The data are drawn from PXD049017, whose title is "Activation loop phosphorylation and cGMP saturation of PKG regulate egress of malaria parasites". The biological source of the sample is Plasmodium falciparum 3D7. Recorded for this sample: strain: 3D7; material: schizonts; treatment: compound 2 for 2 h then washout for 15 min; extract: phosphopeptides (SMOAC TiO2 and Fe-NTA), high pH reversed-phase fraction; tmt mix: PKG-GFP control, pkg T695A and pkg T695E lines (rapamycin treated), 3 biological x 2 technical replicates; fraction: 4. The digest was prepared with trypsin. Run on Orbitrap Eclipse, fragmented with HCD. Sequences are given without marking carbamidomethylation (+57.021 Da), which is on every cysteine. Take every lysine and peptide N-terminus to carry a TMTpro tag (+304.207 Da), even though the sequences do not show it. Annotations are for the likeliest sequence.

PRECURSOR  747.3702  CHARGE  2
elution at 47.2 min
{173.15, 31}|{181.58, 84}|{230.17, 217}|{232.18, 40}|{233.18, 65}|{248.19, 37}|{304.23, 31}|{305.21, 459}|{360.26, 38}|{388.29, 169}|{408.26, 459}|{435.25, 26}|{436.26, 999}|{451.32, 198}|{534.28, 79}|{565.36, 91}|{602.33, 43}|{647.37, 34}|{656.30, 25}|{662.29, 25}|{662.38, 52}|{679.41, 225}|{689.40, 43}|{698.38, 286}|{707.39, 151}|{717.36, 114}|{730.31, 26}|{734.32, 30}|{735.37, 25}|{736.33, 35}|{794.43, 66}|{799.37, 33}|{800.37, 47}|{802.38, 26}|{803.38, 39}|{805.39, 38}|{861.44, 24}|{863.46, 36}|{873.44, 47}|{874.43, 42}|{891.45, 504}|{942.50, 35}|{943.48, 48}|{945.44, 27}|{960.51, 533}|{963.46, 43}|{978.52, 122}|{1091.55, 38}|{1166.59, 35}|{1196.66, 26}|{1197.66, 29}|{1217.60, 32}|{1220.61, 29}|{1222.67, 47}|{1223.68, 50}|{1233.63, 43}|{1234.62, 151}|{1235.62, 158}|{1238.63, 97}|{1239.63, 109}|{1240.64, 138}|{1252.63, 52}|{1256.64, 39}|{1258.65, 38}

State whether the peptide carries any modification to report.
Yes, the peptide bears phosphorylation on S3.

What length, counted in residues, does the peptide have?
Its length is 7 residues.

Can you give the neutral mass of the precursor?
Applying (m/z − 1.00728) × 2 yields 1492.726 Da.

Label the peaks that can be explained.
305.21 is intact tag, 408.26 is a1, 436.26 is b1, 451.32 is y1, 565.36 is y2, 602.33 is b3-H3PO4, 662.38 is y3-NH3, 679.41 is y3, 698.38 is precursor-H3PO4^2+, 717.36 is b4-H3PO4, 794.43 is y4, 863.46 is y5-H3PO4, 945.44 is b6-H3PO4, 960.51 is y6-H3PO4

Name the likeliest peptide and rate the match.
- MPS[Phospho]DNNK: 0.99